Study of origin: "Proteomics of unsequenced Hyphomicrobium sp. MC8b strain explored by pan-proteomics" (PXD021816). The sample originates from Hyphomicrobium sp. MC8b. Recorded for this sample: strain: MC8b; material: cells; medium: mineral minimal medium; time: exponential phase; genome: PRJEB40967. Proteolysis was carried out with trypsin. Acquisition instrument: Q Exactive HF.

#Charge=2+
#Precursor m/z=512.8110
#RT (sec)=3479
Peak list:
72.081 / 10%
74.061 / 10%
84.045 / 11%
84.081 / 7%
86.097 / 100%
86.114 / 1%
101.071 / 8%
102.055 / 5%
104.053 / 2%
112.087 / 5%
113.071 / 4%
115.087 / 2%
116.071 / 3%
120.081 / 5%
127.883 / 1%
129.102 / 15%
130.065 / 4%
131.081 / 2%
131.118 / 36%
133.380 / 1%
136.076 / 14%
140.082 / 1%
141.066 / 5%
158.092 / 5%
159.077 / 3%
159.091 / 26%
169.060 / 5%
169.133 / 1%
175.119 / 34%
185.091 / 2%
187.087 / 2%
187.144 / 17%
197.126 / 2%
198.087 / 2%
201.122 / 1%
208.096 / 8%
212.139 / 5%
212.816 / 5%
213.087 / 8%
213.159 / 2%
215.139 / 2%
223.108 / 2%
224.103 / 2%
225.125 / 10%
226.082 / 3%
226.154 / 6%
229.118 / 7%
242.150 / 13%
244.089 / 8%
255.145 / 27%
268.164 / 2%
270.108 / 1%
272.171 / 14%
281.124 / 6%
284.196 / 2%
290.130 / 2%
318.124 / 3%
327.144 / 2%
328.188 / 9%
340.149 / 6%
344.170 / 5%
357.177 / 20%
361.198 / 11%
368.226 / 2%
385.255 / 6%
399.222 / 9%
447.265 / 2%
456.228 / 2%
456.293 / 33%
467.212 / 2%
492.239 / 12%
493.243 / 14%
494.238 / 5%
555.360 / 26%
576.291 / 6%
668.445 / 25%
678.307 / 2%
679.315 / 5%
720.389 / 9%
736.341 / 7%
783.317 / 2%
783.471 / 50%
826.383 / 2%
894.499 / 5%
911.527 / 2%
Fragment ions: 86.097 imm L/I; 783.471 y7+; 175.119 y1+; 456.293 y4+; 255.145 y2-NH3+; 555.360 y5+; 668.445 y6+; 357.177 b3+; 272.171 y2+; 242.150 b2+; 84.045 imm Q-NH3; 225.125 b2-NH3+; 72.081 imm V; 399.222 internal DLVA; 328.188 internal DLV; 101.071 imm Q; 229.118 internal DL; 385.255 y3+; 340.149 b3-NH3+; 112.087 imm R-NH3; 894.499 y8-NH3+; 158.092 y1-NH3+; 447.265 y8-H2O++; 368.226 y3-NH3+; 284.196 internal LVA; 213.159 internal LV; 911.527 y8+; 201.122 internal DL-CO
Possible sequences:
  LQDLVALPR: high
Monoisotopic mass: 1023.6077 Da
Intensity explained: 58%
Bonds covered: 8 of 8
Precursor neutral mass: 1023.607 Da
Order taken from the database: none